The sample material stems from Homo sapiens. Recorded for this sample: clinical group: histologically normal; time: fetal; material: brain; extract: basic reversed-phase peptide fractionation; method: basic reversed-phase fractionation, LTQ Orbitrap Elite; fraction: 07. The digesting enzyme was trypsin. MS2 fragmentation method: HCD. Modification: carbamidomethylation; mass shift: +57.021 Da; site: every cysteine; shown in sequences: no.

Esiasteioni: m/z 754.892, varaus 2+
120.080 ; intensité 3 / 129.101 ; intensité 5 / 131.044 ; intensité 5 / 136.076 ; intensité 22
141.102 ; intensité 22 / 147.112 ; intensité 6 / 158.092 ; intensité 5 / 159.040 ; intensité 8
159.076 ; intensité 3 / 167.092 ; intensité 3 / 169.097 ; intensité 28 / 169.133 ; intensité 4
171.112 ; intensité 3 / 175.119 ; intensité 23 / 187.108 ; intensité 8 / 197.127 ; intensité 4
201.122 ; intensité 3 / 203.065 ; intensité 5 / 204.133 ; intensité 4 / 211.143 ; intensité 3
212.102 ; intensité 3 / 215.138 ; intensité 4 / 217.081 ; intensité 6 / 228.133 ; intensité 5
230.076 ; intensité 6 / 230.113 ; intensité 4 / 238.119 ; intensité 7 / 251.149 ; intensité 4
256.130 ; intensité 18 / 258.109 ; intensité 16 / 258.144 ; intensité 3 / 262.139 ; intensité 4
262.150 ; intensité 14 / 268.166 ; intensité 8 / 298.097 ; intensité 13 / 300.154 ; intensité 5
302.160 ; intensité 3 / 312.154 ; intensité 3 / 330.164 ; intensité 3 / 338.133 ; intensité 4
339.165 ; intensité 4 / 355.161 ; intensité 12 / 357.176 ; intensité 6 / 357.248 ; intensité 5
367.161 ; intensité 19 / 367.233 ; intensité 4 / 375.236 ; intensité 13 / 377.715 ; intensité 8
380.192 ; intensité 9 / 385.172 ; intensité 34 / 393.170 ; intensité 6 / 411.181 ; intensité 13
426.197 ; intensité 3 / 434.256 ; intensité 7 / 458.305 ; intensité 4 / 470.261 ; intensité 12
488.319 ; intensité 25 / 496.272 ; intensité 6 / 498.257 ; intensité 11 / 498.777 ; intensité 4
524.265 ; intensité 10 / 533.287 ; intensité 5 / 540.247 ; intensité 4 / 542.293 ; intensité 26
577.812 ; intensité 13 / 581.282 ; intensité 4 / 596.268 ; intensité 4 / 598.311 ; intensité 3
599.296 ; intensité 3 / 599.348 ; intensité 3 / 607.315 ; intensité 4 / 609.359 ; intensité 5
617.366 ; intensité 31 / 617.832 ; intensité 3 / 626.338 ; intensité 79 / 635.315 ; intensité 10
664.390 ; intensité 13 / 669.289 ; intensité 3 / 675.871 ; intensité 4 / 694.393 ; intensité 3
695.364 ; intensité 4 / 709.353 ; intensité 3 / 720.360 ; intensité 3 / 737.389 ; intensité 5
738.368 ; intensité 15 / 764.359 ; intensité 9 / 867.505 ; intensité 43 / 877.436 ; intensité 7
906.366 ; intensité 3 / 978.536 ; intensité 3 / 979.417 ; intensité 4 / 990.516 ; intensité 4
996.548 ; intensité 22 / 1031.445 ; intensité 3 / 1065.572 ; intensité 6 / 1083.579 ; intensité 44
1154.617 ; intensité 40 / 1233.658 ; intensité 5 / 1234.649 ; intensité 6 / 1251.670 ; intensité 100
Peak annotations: 1251.670 is y11, 626.338 is y11^2, 1083.579 is y9, 867.505 is y7, 1154.617 is y10, 385.172 is internal PASE, 617.366 is y5, 169.097 is internal PA, 542.293 is y9^2, 488.319 is y4, 175.119 is y1, 996.548 is y8, 141.102 is internal PA-28, 256.130 is internal PAS, 258.109 is b2, 262.150 is y2, 375.236 is y3, 577.812 is y10^2, 355.161 is b3, 498.257 is internal PASEL, 635.315 is internal PASELH, 380.192 is internal ELH, 377.715 is y6^2, 159.040 is b1, 268.166 is internal VPA, 238.119 is internal PAS-18, 434.256 is y7^2, 217.081 is internal SE, 1065.572 is y9-18, 1234.649 is y11-17, 1233.658 is y11-18, 737.389 is y6-17, 533.287 is y9-18^2, 158.092 is y1-17, 131.044 is a1, 675.871 is y12^2, 197.127 is internal VP, 169.133 is internal VP-28, 230.113 is a2, 251.149 is internal LH, 498.777 is y8^2, 599.348 is y5-18, 330.164 is internal SEL, 426.197 is b4, 978.536 is y8-18, 312.154 is internal SEL-18, 159.076 is internal AS, 201.122 is internal LS
Proposed peptide: [Carbamyl]-DVPASELHELLSR (99%)
PTMs: carbamylation on the N-terminus; Calculated monoisotopic mass: 1507.7631 Da; Share of listed intensity explained: 71%; Bond coverage: 12 of 12; Source protein: Serine/threonine-protein phosphatase 2A 56 kDa regulatory subunit beta isoform (PPP2R5B, Q15173)